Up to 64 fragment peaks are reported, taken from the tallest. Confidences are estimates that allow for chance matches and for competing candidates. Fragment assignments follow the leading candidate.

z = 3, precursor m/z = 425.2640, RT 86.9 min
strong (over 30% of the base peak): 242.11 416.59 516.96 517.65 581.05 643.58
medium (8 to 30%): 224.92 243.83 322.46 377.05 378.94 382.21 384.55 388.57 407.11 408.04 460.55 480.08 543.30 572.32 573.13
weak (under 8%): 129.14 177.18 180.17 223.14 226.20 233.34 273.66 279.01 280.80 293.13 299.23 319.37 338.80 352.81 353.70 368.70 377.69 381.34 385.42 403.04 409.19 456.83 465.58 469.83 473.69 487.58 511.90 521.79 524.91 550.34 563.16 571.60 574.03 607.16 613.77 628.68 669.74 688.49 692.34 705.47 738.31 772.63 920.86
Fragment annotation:
* 388.57 = y3
* 487.58 = y4
* 643.58 = y6
* 322.46 = y6²⁺
* 772.63 = y7
* 460.55 = y8²⁺
* 516.96 = y9²⁺
* 581.05 = y10²⁺
* 242.11 = b2
* 688.49 = b6
* 572.32 = y10-H2O²⁺ or y10-NH3²⁺
Top hit: IQIFEGVVLKK
Confidence: confident, 99%
Modifications: none | Chemical formula: C61H104N14O15 | Precursor mass error: -8.1 ppm | Backbone bonds with an ion: 8 of 10 | Source protein: Large ribosomal subunit protein bL19 (rplS, A0A4P9CCZ9) | Position in protein: 39-49 | Species: Eubacterium maltosivorans

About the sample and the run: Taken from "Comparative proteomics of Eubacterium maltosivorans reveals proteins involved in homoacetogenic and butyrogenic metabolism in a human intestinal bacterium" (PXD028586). organism=Eubacterium maltosivorans. Cells harvested at late exponential phase; in-stage-tip preparation with DTT reduction, acrylamide alkylation, on-tip trypsin digestion on C18 membranes; nanoLC-MS/MS on an LTQ-Orbitrap XL. Conditions of this sample: material: cells; time: late exponential phase. Proteins were cut into peptides with trypsin. Fragmentation type: CID. Fragment tolerance: 0.5 m/z.